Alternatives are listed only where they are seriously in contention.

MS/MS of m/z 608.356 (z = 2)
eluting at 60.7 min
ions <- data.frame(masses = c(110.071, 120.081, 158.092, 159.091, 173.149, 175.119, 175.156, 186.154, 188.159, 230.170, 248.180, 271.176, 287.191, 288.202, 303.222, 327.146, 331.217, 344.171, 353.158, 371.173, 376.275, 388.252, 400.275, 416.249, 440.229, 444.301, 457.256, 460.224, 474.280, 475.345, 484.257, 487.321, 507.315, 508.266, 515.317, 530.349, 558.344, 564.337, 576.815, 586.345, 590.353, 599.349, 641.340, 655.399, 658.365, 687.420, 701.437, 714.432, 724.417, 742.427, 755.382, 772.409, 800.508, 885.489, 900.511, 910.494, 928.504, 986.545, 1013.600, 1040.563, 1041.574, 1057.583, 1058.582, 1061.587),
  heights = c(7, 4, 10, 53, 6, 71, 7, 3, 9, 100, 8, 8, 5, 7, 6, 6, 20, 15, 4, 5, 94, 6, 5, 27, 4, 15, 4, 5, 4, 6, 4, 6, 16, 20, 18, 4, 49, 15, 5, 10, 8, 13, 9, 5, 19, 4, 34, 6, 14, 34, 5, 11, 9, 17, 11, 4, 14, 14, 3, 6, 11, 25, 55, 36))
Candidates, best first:
1. (tmt)-TLNPSWLR (prob. 0.99)
Theoretical neutral mass: 1214.6974 Da | Matched intensity: 51% | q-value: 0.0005 | Source protein: Mitochondrial potassium channel ATP-binding subunit (Abcb8, Q9CXJ4) | Precursor neutral mass: 1214.697 Da
Assigned peaks:
y1	175.119
y2	288.202
y3	474.280
y5	658.365
y6	772.409
y7	885.489
b1	331.217
b2	444.301
b3	558.344
b4	655.399
b5	742.427
b6	928.504
y1-NH3	158.092
y2-NH3	271.176
y3-NH3	457.256
y5-NH3	641.340
y6-NH3	755.382
b5-H2O	724.417
b6-H2O	910.494
a1	303.222
a3	530.349
a5	714.432
a6	900.511
prec-H2O^2+	599.349
int. PSW-H2O	353.158
int. PSW	371.173
int. PSWL	484.257
imm W	159.091
cleaved tag	230.170

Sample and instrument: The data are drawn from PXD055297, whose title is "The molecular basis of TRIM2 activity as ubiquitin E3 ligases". Organisms in this study: Homo sapiens and Mus musculus. The sample: method: TMT isobaric labelling, high pH reversed-phase fractionation, nanoLC-MS/MS DDA; fraction: fraction 3. Digested with trypsin. Which fragmentation method? HCD.